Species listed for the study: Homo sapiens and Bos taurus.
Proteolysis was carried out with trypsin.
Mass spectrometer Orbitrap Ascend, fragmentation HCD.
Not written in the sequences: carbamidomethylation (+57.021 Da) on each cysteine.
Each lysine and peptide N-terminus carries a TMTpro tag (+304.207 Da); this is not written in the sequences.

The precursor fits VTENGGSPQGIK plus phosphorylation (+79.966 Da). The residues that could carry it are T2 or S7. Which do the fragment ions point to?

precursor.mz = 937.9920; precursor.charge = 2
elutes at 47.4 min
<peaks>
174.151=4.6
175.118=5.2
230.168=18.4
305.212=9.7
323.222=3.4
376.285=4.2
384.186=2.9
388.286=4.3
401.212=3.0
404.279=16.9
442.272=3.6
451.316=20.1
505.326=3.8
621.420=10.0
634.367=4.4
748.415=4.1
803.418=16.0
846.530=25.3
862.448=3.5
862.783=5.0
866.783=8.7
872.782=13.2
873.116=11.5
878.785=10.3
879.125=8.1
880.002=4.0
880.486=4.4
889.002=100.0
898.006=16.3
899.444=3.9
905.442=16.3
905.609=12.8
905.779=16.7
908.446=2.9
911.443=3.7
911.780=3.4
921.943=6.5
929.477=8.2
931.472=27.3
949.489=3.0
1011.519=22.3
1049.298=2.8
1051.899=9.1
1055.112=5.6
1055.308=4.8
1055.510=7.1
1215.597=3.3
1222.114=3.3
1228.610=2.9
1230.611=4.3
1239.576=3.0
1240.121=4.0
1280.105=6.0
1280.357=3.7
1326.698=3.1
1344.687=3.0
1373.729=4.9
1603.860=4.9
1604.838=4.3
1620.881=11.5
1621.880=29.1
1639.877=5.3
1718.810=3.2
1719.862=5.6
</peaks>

b2 at 505.326, b3 at 634.367 and b4 at 748.415 can be matched with the modification on S7, but not with it on T2. The modified site is S7, giving VTENGGS(ph)PQGIK.

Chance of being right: 0.99
Annotated peaks: y1 +K 451.316 | y3 +GI 621.420 | y5 +PQ 846.530 | b1 +V 404.279 | b2 +T 505.326 | b3 +E 634.367 | b4 +N 748.415 | b6 +GG 862.448 | y11-98 1373.729 | b7-98 931.472 | b11-98 1326.698 | a1 376.285 | p-98^2+ 889.002 | p-17^2+ 929.477 | whole tag 305.212